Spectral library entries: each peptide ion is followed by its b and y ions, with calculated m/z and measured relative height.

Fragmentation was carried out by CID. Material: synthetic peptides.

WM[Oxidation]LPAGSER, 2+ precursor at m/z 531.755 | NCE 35
	175.119=14 y1
	304.162=29 y2
	334.122=457 b2
	447.206=471 b3
	448.215=128 y4
	519.252=29 y5
	615.296=14 b5
	616.305=999 y6
	729.389=871 y7
	876.424=57 y8

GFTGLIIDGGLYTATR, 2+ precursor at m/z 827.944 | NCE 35
	276.167=40 y2
	306.145=10 b3
	347.204=60 y3
	448.251=270 y4
	476.250=220 b5
	477.238=20 y9++
	589.334=350 b6
	590.322=60 y11++
	611.315=360 y5
	646.864=20 y12++
	675.375=30 y13++
	702.419=280 b7
	724.399=100 y6
	725.899=140 y14++
	781.420=230 y7
	799.433=90 y15++
	817.445=210 b8
	838.442=509 y8
	874.467=70 b9
	931.488=70 b10
	953.469=709 y9
	1044.572=220 b11
	1066.553=999 y10
	1179.637=500 y11
	1207.636=190 b12
	1292.721=30 y12
	1308.683=90 b13
	1349.742=40 y13
	1379.721=80 b14
	1480.768=30 b15

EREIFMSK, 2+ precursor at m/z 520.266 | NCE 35
	234.145=120 y2
	286.151=24 b2
	365.185=72 y3
	415.194=48 b3
	447.213=60 b7++
	455.744=505 y7++
	512.254=999 y4
	528.278=48 b4
	625.338=36 y5
	675.346=156 b5
	754.380=36 y6
	806.387=337 b6
	893.419=193 b7
	910.482=24 y7

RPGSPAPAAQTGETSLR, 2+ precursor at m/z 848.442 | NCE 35
	254.161=264 b2
	288.203=59 y2
	311.183=29 b3
	375.235=59 y3
	398.215=147 b4
	446.230=59 y8++
	476.283=823 y4
	481.749=118 y9++
	495.267=59 b5
	546.283=88 b12++
	566.305=323 b6
	605.325=88 y5
	610.805=147 b13++
	649.839=59 y13++
	661.328=59 b14++
	662.347=118 y6
	663.357=147 b7
	693.355=29 y14++
	704.844=118 b15++
	721.865=88 y15++
	734.394=235 b8
	761.386=118 b16++
	763.394=147 y7
	770.392=147 y16++
	805.432=323 b9
	891.453=88 y8
	933.490=353 b10
	962.490=118 y9
	1034.538=147 b11
	1091.559=59 b12
	1130.580=500 y11
	1201.617=59 y12
	1220.602=999 b13
	1298.670=353 y13
	1321.650=206 b14
	1385.702=59 y14
	1408.682=59 b15
	1442.723=441 y15
	1521.766=264 b16
	1539.776=588 y16

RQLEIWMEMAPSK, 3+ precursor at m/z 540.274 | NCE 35
	199.629=10 b3++
	234.145=30 y2
	267.141=10 y5++
	320.692=30 b5++
	331.198=589 y3
	397.183=420 y7++
	398.251=40 b3
	402.235=490 y4
	413.732=480 b6++
	479.252=579 b7++
	490.222=370 y8++
	527.294=170 b4
	533.275=400 y5
	543.774=30 b8++
	609.294=719 b9++
	611.286=20 y10++
	640.378=460 b5
	644.812=999 b10++
	662.318=809 y6
	667.828=20 y11++
	693.339=40 b11++
	731.857=30 y12++
	736.855=110 b12++
	793.358=410 y7
	826.457=380 b6
	957.497=80 b7
	979.438=50 y8
	1086.540=30 b8